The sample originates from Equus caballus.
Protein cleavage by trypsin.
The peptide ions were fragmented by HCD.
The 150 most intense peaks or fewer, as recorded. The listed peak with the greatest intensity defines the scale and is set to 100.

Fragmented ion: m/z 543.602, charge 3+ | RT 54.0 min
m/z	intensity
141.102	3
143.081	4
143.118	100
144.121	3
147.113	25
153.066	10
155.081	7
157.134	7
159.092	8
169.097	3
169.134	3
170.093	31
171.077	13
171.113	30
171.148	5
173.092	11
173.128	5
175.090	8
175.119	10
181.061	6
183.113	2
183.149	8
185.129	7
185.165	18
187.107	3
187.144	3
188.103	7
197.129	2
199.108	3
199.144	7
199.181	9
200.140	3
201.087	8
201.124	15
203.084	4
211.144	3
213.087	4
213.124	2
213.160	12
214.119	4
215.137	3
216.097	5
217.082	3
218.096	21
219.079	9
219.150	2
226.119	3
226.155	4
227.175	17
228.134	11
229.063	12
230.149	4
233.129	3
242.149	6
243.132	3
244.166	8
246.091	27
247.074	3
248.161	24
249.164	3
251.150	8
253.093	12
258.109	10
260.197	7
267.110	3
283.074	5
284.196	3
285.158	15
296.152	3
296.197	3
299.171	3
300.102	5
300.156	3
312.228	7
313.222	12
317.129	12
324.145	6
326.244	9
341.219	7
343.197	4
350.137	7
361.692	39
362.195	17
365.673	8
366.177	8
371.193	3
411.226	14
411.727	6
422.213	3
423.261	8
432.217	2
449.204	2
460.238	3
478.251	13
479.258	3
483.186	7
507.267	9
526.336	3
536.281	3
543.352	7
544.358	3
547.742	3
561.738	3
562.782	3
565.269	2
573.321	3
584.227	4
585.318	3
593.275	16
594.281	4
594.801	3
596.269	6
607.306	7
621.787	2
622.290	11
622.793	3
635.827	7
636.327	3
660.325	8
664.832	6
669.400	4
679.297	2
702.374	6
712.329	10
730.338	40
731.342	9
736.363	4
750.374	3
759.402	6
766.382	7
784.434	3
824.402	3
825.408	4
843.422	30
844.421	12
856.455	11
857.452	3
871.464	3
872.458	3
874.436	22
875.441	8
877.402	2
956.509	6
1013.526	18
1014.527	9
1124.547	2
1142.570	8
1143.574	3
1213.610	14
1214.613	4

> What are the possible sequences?
AVNMAEGIIHDTETK - near certain, 99%

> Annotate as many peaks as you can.
143.118 a2+, 730.338 y6+, 843.422 y7+, 171.113 b2+, 147.113 y1+, 248.161 y2+, 1013.526 y9+, 593.275 y5+, 285.158 b3+, 1213.610 y11+, 478.251 y4+, 844.421 y7+ isotope, 317.129 int(NMA), 712.329 y6-H2O+, 258.109 int(AEG), 507.267 y9++, 1014.527 y9+ isotope, 731.342 y6+ isotope, 366.177 int(IHD), 1142.570 y10+, 365.673 y6++, 607.306 y11++, 483.186 int(HDTE), 956.509 y8+, 825.408 y7-H2O+, 1214.613 y11+ isotope, 594.281 y5+ isotope, 230.149 y2-H2O+, 144.121 a2+ isotope, 422.213 y7++, 562.782 y10-H2O++, 1143.574 y10+ isotope, 460.238 y4-H2O+, 479.258 int(IIHD), 371.193 int(AEGI), 300.156 int(EGI), 284.196 int(GII), 249.164 y2+ isotope

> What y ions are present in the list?
y1, y2, y4, y5, y6, y7, y8, y9, y10 and y11.

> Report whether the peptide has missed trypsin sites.
None.

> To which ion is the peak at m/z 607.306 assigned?
At m/z 607.306 the ion is y11++, which denotes the last 11 residues (AEGIIHDTETK), charge 2+.